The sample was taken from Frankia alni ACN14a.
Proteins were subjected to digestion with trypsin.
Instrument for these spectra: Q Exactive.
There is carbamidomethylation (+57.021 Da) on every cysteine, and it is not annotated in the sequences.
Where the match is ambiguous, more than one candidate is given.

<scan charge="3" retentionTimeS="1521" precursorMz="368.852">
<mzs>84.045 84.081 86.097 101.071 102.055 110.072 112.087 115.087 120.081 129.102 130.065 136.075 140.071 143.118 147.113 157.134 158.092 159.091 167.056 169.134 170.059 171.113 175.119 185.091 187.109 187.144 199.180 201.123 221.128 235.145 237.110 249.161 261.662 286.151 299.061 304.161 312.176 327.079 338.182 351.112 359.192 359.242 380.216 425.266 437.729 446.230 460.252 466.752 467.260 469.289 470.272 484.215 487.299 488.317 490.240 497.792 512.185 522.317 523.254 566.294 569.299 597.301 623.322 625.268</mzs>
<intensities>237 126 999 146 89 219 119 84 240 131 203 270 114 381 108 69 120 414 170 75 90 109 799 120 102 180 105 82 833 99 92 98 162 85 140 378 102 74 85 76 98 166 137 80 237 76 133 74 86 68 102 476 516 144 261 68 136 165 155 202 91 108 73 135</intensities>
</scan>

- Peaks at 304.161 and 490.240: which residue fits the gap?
  The peaks are 186.079 apart, matching tryptophan (W) with residue mass 186.079.

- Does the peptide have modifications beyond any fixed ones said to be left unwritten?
  None to report.

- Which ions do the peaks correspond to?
  175.119 [y1 +R]; 304.161 [y2 +E]; 490.240 [y3 +W]; 380.216 [y5(2+) +RL]; 437.729 [y6(2+) +D]; 158.092 [y1-NH3]; 286.151 [y2-H2O]; 237.110 [y3-NH3(2+)]; 484.215 [b4-H2O]; 597.301 [b5-H2O]; 102.055 [a1]; 84.045 [immonium E-H2O]; 86.097 [immonium L/I]; 112.087 [immonium R-NH3]; 159.091 [immonium W]

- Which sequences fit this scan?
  {"ETDRLWER": 0.99}

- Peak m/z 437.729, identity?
  m/z 437.729 corresponds to y6(2+), i.e. the last 6 residues (DRLWER), charge 2+.

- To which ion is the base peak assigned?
  At m/z 86.097: immonium L/I, corresponding to the immonium ion of leucine or isoleucine.